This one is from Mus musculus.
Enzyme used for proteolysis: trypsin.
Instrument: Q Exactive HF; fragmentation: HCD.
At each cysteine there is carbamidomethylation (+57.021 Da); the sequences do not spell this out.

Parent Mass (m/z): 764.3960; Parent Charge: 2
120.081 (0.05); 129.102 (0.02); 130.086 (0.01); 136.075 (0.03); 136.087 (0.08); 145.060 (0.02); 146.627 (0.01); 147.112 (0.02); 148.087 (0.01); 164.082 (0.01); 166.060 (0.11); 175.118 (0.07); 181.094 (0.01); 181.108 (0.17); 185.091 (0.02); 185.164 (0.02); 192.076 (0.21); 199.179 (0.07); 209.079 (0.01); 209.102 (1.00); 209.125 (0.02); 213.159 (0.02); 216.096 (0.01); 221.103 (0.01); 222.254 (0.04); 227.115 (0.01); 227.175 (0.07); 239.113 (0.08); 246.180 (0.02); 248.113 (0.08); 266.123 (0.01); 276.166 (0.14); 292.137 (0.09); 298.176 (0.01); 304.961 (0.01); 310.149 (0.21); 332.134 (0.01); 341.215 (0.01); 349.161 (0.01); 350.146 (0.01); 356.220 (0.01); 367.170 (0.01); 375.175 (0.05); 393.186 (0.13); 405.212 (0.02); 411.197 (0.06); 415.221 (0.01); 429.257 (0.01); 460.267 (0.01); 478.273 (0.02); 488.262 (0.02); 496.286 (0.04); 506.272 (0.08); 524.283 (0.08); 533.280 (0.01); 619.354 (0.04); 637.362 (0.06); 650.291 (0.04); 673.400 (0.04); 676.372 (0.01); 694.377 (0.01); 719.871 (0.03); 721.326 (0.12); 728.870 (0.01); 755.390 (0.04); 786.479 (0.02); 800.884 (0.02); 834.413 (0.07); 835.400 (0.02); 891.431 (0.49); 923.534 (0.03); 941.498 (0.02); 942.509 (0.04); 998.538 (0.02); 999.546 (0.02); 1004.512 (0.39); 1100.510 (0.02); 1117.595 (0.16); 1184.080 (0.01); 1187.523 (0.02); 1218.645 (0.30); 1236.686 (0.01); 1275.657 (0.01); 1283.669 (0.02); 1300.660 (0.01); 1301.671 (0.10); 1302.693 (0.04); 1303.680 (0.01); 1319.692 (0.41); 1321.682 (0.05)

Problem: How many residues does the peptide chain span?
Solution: 14 amino acid residues.

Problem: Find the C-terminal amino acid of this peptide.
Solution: Arginine (R)

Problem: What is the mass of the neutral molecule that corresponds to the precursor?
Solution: Applying (m/z − 1.00728) × 2 yields 1526.777 Da.

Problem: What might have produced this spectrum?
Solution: {"AHTTLLGLANMETR": "very high"}

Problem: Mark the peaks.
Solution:
175.118 → y1
181.108 → a2
199.179 → int. LL-28
209.102 → b2
221.103 → int. HT-18
227.175 → int. LL
239.113 → int. HT
276.166 → y2
292.137 → b3-18
310.149 → b3
393.186 → b4-18
405.212 → y3
411.197 → b4
488.262 → b10-17(2+)
496.286 → a5
506.272 → b5-18
524.283 → b5
619.354 → b6-18
637.362 → b6
650.291 → y5
676.372 → b7-18
694.377 → b7
719.871 → y13-18(2+)
721.326 → y6
728.870 → y13(2+)
755.390 → p-18(2+)
834.413 → y7
891.431 → y8
1004.512 → y9
1117.595 → y10
1218.645 → y11
1301.671 → y12-18
1319.692 → y12

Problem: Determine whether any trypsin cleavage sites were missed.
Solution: No missed sites.

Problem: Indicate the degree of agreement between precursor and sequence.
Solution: Referenced to the computed m/z of 764.4010, the error is -6.6 ppm.